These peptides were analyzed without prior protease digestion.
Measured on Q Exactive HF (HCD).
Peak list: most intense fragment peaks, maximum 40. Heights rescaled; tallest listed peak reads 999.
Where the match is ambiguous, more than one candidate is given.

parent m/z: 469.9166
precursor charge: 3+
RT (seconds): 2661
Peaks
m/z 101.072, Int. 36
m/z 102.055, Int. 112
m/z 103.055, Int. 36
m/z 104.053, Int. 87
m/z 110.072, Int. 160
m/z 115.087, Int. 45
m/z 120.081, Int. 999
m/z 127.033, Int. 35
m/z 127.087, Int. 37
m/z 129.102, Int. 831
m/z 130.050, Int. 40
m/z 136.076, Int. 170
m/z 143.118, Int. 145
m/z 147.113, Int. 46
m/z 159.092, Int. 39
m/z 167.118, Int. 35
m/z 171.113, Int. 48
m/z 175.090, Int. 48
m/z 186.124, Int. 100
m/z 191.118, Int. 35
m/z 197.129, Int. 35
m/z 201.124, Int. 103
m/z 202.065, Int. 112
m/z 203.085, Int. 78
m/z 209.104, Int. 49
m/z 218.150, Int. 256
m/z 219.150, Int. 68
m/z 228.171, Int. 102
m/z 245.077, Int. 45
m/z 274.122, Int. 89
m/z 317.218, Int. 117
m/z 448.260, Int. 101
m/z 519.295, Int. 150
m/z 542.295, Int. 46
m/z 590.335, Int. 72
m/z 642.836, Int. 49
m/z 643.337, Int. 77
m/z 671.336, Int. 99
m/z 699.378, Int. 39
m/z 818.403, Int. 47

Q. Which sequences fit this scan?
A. GKIGADEFAAMVKA, probability 0.99

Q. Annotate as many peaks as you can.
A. 102.055 (imm(E)), 104.053 (imm(M)), 120.081 (imm(F)), 143.118 (internal IG-CO), 171.113 (internal IG), 175.090 (internal AM-CO), 186.124 (b2+), 201.124 (y2-NH3+), 203.085 (internal AM), 218.150 (y2+), 228.171 (internal VK), 245.077 (internal DE), 274.122 (internal AAM), 317.218 (y3+), 448.260 (y4+), 519.295 (y5+), 542.295 (b6+), 590.335 (y6+), 643.337 (a7+), 671.336 (b7+), 818.403 (b8+)

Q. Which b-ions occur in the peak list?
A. b2, b6, b7 and b8.

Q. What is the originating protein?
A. Parvalbumin (D2KQG1), residues 96 to 109.

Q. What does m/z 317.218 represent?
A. m/z 317.218 is labelled y3+, which refers to the last 3 residues (VKA), charge 1+.

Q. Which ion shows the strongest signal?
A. The m/z 120.081 peak is imm(F), meaning the immonium ion of phenylalanine.